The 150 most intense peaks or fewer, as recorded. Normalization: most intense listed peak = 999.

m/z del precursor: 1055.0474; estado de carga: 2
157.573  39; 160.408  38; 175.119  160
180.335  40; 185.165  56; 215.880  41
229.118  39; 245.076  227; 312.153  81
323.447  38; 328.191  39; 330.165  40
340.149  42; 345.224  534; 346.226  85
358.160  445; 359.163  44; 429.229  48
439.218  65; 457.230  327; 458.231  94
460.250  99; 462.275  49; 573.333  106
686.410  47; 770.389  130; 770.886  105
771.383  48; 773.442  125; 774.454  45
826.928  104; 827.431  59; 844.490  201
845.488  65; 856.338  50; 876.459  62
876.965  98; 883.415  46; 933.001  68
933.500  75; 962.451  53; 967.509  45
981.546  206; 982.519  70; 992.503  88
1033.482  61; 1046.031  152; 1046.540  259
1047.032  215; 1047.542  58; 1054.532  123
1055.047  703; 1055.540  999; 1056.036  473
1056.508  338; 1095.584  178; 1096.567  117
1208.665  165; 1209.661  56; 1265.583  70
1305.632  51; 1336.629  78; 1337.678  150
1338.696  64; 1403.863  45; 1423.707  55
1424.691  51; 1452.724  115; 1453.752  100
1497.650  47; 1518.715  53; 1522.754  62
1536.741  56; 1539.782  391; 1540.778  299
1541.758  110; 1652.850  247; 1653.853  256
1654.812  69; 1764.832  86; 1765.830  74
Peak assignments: y1 +R at 175.119; y3 +GI at 345.224; y4 +D at 460.250; y5 +I at 573.333; y6 +I at 686.410; y7 +S at 773.442; y8 +A at 844.490; y9 +H at 981.546; y10 +N at 1095.584; y11 +L at 1208.665; y13 +DE at 1452.724; y14 +S at 1539.782; y14++ at 770.389; y15 +I at 1652.850; y15++ at 826.928; y16++ +V at 876.459; y17++ +I at 933.001; b2 +ED at 245.076; b3 +I at 358.160; b4 +V at 457.230; b11 at 1265.583; b12 +A at 1336.629; b14 +SI at 1536.741; b16 +ID at 1764.832; y3-NH3 at 328.191; y14-NH3 at 1522.754; b3-H2O at 340.149; b4-H2O at 439.218; b8-H2O at 883.415; b14-H2O at 1518.715; a3 at 330.165; a4 at 429.229; prec-H2O++ at 1046.031; prec-NH3++ at 1046.540; int DI at 229.118; y3 isotope at 346.226; b3 isotope at 359.163; b4 isotope at 458.231; y14++ isotope at 770.886; y14++ 2nd isotope at 771.383; y15++ isotope at 827.431; y8 isotope at 845.488; y16++ isotope at 876.965; y17++ isotope at 933.500; y11 isotope at 1209.661; y14 isotope at 1540.778; y15 isotope at 1653.853; b16 isotope at 1765.830
Sequences that fit:
1. EDIVISDELNHASIIDGIR (99%)
Precursor error: +2.5 ppm
Cleavages seen: 15 of 18
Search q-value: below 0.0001
Organism: Bacillus atrophaeus
Residues the ladder does not order: E1-D2, D7-E8, G17-I18

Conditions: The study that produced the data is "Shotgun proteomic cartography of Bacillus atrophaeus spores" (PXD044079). The sample is from Bacillus atrophaeus ATCC 9372. Sample conditions: strain: ATCC 9372; material: spores; extract: SDS-PAGE single band, trypsin digest. Proteins were cut into peptides with trypsin. Spectra from Q Exactive HF.